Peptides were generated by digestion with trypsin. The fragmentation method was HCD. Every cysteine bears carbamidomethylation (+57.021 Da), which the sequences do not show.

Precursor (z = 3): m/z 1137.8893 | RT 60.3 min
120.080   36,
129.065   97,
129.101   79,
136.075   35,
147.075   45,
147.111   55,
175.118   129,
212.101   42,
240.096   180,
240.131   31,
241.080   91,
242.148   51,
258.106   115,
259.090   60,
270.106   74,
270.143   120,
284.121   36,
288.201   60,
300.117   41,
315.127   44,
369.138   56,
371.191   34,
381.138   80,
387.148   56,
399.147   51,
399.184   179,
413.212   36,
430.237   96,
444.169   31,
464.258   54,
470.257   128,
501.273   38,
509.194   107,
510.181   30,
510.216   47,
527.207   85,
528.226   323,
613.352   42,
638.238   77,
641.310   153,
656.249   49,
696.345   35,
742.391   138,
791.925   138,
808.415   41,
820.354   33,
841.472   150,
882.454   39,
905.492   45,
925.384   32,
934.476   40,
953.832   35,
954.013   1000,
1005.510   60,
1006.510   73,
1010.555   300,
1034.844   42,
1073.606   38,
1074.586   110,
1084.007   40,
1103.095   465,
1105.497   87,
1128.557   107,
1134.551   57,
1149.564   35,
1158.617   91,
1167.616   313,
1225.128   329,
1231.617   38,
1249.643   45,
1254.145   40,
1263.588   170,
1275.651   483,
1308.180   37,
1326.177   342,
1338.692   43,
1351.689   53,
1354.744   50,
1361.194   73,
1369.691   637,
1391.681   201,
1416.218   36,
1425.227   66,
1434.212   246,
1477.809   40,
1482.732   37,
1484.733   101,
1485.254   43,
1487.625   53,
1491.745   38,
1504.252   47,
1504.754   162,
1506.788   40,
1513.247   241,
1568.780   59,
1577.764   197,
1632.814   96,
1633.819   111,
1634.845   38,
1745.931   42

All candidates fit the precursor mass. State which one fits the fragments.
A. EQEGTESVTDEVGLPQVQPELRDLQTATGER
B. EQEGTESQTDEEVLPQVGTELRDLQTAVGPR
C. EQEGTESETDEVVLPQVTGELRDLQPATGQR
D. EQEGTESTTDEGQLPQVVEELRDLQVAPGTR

D
The number of matched b and y ions is 10 for A, 12 for B, 10 for C and 24 for D.

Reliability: confident
Explained peaks:
ion	m/z
y1+	175.118
y4+	430.237
y5+	501.273
y11++	613.352
y12+	1354.744
y13++	742.391
y14++	791.925
y16++	905.492
y17++	954.013
y18++	1010.555
y19++	1074.586
y20++	1103.095
y21++	1167.616
y22++	1225.128
y23++	1275.651
y24++	1326.177
y25++	1369.691
y26++	1434.212
y27++	1484.733
y28++	1513.247
y29++	1577.764
b2+	258.106
b3+	387.148
b4+	444.169
y4-NH3+	413.212
y21-H2O++	1158.617
y28-H2O++	1504.252
b2-H2O+	240.096
b2-NH3+	241.080
b3-H2O+	369.138
b5-H2O+	527.207
b6-H2O+	656.249
int. QL	242.148
int. EE	259.090
int. QEG	315.127
y28-H2O++ M+1	1504.754